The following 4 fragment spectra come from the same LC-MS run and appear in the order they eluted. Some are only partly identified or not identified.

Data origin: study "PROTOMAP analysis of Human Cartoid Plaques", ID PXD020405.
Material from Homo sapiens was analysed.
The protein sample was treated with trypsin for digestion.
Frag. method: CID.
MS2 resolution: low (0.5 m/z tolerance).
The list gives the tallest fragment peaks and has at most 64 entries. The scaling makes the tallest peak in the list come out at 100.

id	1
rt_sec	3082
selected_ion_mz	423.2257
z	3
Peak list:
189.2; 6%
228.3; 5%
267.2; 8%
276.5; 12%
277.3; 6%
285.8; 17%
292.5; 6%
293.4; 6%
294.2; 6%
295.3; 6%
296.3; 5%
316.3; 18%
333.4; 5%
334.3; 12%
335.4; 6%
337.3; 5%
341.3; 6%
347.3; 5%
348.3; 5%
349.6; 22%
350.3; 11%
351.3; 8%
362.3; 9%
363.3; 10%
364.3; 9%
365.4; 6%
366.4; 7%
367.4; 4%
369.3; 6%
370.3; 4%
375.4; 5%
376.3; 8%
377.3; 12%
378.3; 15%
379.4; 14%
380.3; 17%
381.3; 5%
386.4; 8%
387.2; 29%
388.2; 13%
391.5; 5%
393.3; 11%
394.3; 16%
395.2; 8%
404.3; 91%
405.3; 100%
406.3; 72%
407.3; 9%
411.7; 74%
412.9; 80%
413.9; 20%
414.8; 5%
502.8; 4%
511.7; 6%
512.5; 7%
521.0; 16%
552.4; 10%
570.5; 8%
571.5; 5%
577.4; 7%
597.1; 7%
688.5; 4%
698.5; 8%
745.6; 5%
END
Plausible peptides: {"GAKGEAGLEGPPGK": "very likely, 90%"}
Mods: none; Calculated mass: 1266.6568 Da; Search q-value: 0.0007; Neutral mass: 1266.655 Da; Residues whose order the peaks leave open: G1-A2, K3-E5, A6-G7, L8-K14
What each peak is:
349.6 y7^2+
412.9 y9^2+ +AG
570.5 y12^2+ +KGE
380.3 y4-H2O
552.4 b13-H2O^2+
404.3 y13^3+ or y9-H2O^2+
381.3 y4-H2O isotope

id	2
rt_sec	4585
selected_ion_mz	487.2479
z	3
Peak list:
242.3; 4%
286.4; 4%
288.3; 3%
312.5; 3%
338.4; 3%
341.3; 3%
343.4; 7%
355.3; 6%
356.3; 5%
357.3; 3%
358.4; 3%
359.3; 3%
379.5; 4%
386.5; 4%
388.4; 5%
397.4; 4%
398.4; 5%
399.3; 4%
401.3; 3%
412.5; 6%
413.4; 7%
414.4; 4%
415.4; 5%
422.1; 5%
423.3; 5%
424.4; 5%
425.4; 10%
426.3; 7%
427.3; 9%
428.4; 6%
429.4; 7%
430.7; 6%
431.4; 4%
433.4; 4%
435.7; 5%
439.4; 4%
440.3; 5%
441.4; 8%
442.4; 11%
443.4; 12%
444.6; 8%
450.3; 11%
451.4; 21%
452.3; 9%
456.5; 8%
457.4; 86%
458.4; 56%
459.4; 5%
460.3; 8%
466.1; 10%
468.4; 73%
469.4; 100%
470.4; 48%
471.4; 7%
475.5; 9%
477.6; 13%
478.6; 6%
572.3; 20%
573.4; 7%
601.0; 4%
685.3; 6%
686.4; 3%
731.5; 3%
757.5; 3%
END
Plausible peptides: {"LKEGM[+15.9949]LSIM[+15.9949]SYR": "very likely, 90%"}
Mods: oxidation on M5 and oxidation on M9; Calculated mass: 1458.7211 Da; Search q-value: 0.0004; Neutral mass: 1458.722 Da; Residues whose order the peaks leave open: L1-K2, E3-M5, L6-S7, S10-R12
What each peak is:
425.4 y3 +SYR
572.3 y4 +M[+15.9949]
685.3 y5 +I
443.4 y7^2+ +LS
242.3 b2 +LK
573.4 y4 isotope
686.4 y5 isotope

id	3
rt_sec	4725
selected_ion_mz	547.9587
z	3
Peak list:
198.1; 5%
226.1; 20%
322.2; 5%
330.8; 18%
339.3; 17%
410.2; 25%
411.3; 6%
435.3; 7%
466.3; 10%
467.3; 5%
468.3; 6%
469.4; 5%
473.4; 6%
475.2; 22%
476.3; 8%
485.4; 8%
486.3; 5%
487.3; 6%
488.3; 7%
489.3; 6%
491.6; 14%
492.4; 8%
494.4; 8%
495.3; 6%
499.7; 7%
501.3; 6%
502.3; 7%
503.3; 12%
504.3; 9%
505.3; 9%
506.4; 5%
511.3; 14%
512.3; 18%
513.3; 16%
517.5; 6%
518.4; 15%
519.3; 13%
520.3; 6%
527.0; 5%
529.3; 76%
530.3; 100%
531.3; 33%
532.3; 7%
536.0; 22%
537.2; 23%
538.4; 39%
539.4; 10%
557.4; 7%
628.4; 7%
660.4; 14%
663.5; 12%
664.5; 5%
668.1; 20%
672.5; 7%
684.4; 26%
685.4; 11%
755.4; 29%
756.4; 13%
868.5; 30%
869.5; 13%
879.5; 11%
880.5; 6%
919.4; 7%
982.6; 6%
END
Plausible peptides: {"GLKPLQEDTPQLM[+15.9949]R": "likely, 70%", "ITPNLAEFAFSLYR": "long shot, 15%"}
More than one peptide fits the precursor and some of the fragments.
Neutral mass: 1640.854 Da
What each peak is under the best match:
322.2 y2 +M[+15.9949]R
435.3 y3 +L
660.4 y5 +PQ
330.8 y5^2+
503.3 y8^2+ +EDT
672.5 y11^2+ +PLQ
529.3 y13^3+ +LK
982.6 b9
494.4 y8-H2O^2+
663.5 y11-H2O^2+
491.6 b9^2+ or y12^3+

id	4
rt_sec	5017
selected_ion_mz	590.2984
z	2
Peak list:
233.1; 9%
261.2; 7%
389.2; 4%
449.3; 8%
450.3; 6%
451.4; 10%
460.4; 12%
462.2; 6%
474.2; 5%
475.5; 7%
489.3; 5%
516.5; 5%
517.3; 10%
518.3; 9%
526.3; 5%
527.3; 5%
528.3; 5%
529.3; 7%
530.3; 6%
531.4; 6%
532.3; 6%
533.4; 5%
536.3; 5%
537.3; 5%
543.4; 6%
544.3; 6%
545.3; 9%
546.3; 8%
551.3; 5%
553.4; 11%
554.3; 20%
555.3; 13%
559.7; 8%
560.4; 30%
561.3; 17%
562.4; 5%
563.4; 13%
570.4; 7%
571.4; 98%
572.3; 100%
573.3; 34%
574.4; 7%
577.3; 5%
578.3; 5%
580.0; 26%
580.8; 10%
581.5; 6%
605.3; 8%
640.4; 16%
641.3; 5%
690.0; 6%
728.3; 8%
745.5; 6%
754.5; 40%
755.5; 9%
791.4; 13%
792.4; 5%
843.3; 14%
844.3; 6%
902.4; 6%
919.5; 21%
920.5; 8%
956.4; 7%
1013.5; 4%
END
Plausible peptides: {"FLQDITDAEK": "very likely, 90%"}
Mods: none; Calculated mass: 1178.5819 Da; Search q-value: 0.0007; Neutral mass: 1178.582 Da; Residues whose order the peaks leave open: F1-L2, D4-I5, D7-K10
What each peak is:
462.2 y4
563.4 y5 +T
791.4 y7 +DI
919.5 y8 +Q
460.4 y8^2+
261.2 b2 +FL
389.2 b3 +Q
545.3 y5-H2O
902.4 y8-NH3
451.4 y8-H2O^2+
233.1 a2
792.4 y7 isotope
920.5 y8 isotope